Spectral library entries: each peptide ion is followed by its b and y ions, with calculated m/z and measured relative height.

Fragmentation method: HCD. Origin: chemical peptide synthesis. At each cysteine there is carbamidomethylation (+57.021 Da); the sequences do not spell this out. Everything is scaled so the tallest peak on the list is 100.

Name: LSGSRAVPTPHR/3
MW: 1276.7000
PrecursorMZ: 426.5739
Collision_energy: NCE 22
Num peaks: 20
175.119 4 y1
201.123 11 b2
205.119 7 y3(2+)
251.143 1 b5(2+)
286.661 2 b6(2+)
304.169 19 y5(2+)
312.178 1 y2
336.195 14 b7(2+)
384.722 6 b8(2+)
409.231 31 y3
435.246 6 b9(2+)
510.278 5 y4
510.789 2 y9(2+)
539.299 55 y10(2+)
552.301 1 b11(2+)
572.315 5 b6
582.815 100 y11(2+)
607.331 31 y5
671.383 24 b7
869.484 3 b9

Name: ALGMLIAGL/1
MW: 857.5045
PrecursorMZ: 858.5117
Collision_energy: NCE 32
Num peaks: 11
132.102 2 y1
185.128 15 b2
189.123 6 y2
242.150 44 b3
260.160 10 y3
373.190 100 b4
373.245 6 y4
486.274 89 b5
599.359 15 b6
670.396 4 b7
727.417 2 b8

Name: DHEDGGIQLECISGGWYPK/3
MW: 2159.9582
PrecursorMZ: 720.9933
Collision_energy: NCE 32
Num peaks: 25
147.113 14 y1
244.166 79 y2
253.093 14 b2
362.648 11 b7(2+)
382.136 11 b3
407.229 29 y3
426.678 14 b8(2+)
483.220 12 b9(2+)
497.163 8 b4
547.741 2 b10(2+)
554.184 5 b5
593.308 4 y4
611.206 74 b6
650.330 9 y5
707.351 34 y6
724.290 66 b7
794.383 88 y7
852.348 100 b8
907.467 30 y8
965.432 23 b9
1067.498 42 y9
1094.475 24 b10
1196.541 17 y10
1254.505 11 b11
1309.625 7 y11

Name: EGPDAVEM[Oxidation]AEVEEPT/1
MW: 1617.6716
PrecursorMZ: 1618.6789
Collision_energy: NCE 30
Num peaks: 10
217.118 24 y2
284.124 40 b3
470.188 48 b5
569.257 82 b6
698.299 48 b7
845.335 49 b8
916.372 85 b9
1045.414 100 b10
1144.483 81 b11
1273.525 38 b12

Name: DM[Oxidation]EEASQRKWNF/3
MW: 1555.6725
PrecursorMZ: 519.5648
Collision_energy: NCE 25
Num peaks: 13
166.086 8 y1
263.070 18 b2
280.129 2 y2
392.112 4 b3
439.735 1 y6(2+)
466.208 1 y3
483.251 6 y7(2+)
518.770 17 y8(2+)
521.155 2 b4
583.291 37 y9(2+)
647.812 100 y10(2+)
696.304 2 b11(2+)
721.330 2 y11(2+)

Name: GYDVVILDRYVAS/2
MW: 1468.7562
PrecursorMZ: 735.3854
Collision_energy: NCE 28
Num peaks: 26
106.050 8 y1
177.087 34 y2
221.092 16 b2
276.155 3 y3
336.119 100 b3
435.187 62 b4
439.219 1 y4
516.280 17 b9(2+)
534.256 38 b5
595.320 13 y5
597.811 6 b10(2+)
647.340 19 b6
647.346 19 b11(2+)
706.875 1 y12(2+)
710.347 39 y6
760.424 12 b7
823.431 59 y7
875.451 1 b8
936.515 95 y8
1031.552 21 b9
1035.583 65 y9
1134.652 8 y10
1194.615 31 b10
1249.679 8 y11
1293.684 30 b11
1364.721 2 b12

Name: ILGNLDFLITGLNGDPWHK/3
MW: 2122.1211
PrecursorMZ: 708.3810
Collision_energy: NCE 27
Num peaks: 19
147.113 7 y1
227.175 41 b2
284.197 6 b3
483.743 5 y8(2+)
562.778 11 y10(2+)
567.304 29 y4
619.320 12 y11(2+)
739.352 12 y6
773.419 9 b7
806.910 17 y14(2+)
853.395 17 y7
863.452 9 y15(2+)
886.503 16 b8
920.473 8 y16(2+)
948.984 100 y17(2+)
1005.526 27 y18(2+)
1023.501 18 y9
1124.548 28 y10
1237.632 18 y11

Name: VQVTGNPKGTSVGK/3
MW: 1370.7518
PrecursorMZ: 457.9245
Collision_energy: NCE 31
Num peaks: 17
147.113 28 y1
204.134 20 y2
228.134 41 b2
303.203 3 y3
327.203 2 b3
387.229 11 y8(2+)
390.235 3 y4
444.251 6 y9(2+)
472.762 18 y10(2+)
523.285 64 y11(2+)
548.304 12 y6
572.820 100 y12(2+)
636.849 7 y13(2+)
773.452 22 y8
887.495 3 y9
944.516 9 y10
1045.564 6 y11

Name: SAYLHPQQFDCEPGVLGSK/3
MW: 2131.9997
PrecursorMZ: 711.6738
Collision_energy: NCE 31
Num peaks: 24
147.113 23 y1
159.076 25 b2
234.145 6 y2
291.166 20 y3
322.140 12 b3
329.200 24 y7(2+)
404.250 19 y4
463.230 5 b8(2+)
560.340 14 y6
572.283 19 b5
594.278 5 b10(2+)
657.393 100 y7
781.369 11 y14(2+)
786.436 8 y8
797.394 11 b7
925.453 19 b8
946.466 18 y9
987.973 10 y17(2+)
1061.493 11 y10
1072.521 8 b9
1187.548 11 b10
1208.562 6 y11
1476.621 5 b12
1561.732 5 y14

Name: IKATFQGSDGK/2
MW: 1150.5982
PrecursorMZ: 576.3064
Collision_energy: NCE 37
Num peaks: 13
147.113 22 y1
204.134 84 y2
242.186 31 b2
313.223 14 b3
319.161 45 y3
406.193 25 y4
463.215 70 y5
519.764 30 y10(2+)
591.273 21 y6
738.342 39 y7
839.389 47 y8
910.427 100 y9
1038.521 8 y10

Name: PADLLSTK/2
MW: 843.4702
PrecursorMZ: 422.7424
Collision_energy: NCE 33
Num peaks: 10
147.113 48 y1
169.097 39 b2
248.160 30 y2
284.124 46 b3
335.193 47 y3
397.208 19 b4
448.277 24 y4
561.361 23 y5
676.388 59 y6
747.425 100 y7

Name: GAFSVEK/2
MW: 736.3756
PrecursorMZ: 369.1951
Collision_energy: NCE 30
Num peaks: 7
129.066 31 b2
147.113 100 y1
276.155 30 y2
305.166 8 y5(2+)
375.224 22 y3
462.256 62 y4
609.324 62 y5